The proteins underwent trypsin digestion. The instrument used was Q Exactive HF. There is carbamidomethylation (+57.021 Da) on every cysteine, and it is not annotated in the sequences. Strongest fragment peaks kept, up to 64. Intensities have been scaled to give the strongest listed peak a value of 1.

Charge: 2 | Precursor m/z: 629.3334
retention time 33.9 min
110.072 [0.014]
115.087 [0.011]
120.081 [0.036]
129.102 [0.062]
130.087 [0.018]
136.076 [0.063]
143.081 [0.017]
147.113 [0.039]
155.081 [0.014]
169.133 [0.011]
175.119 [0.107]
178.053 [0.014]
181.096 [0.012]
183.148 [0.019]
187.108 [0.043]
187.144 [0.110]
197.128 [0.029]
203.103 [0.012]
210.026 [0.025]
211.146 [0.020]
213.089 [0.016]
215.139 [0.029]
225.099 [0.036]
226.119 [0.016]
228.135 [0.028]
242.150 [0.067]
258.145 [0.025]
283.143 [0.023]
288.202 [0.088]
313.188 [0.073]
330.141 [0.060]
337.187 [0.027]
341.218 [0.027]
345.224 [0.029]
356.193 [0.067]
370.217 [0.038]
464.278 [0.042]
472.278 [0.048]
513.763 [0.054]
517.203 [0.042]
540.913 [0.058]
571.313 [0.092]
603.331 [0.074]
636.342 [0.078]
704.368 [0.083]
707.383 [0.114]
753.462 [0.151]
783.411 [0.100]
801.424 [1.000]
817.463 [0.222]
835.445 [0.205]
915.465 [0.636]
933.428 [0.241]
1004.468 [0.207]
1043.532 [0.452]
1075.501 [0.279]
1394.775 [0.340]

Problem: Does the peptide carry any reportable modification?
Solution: Negative.

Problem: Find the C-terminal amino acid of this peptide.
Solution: That is arginine (R).

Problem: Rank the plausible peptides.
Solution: TLQNPTWLER (prob. 0.98)

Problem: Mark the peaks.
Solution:
y1: 175.119
a2: 187.144
b2-H2O: 197.128
b2: 215.139
internal-LQ: 242.150
internal-LQN: 356.193
y8-NH3^2: 513.763
y4: 603.331
y5: 704.368
y6-H2O: 783.411
y6: 801.424
y7: 915.465
y8: 1043.532